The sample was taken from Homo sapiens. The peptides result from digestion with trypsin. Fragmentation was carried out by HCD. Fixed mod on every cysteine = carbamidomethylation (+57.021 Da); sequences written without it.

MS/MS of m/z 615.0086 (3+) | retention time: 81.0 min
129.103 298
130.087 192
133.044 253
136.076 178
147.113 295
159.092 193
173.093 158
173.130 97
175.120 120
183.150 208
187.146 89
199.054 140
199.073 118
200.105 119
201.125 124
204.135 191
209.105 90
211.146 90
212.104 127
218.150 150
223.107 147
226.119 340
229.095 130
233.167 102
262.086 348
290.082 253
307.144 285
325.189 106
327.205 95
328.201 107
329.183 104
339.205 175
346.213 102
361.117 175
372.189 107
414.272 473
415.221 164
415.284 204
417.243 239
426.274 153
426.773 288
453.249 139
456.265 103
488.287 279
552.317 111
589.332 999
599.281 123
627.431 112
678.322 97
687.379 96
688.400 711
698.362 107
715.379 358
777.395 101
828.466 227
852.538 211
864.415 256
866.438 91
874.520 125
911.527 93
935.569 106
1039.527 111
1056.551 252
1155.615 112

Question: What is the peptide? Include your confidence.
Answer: YPNLQVIGGNVVTAAQAK
Match confidence: near certain, 99%
Close rivals: n/a

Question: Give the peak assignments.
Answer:
129.103  y1-H2O
130.087  y1-NH3
136.076  Y immonium
147.113  y1
201.125  y2-NH3
218.150  y2
229.095  internal GGN
325.189  internal PNL
327.205  internal VIGG
328.201  y3-H2O
329.183  y3-NH3
346.213  y3
372.189  internal TAAQ
417.243  y4
453.249  internal PNLQ
488.287  y5
552.317  internal PNLQV
589.332  y6
599.281  b5-NH3
687.379  a6
688.400  y7
698.362  b6-NH3
715.379  b6
828.466  b7
1039.527  b10-NH3
1056.551  b10
1155.615  b11

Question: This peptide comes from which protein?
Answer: Inosine-5'-monophosphate dehydrogenase 2 (IMPDH2, P12268), residues 294 to 311.

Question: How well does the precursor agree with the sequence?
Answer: The theoretical m/z is 615.0073, which gives an error of +2.2 ppm.

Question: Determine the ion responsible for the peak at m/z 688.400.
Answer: What appears at m/z 688.400 is y7, namely the last 7 residues (VTAAQAK), charge 1+.

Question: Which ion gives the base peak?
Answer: Ion y6 is the peak at m/z 589.332: the last 6 residues (TAAQAK), charge 1+.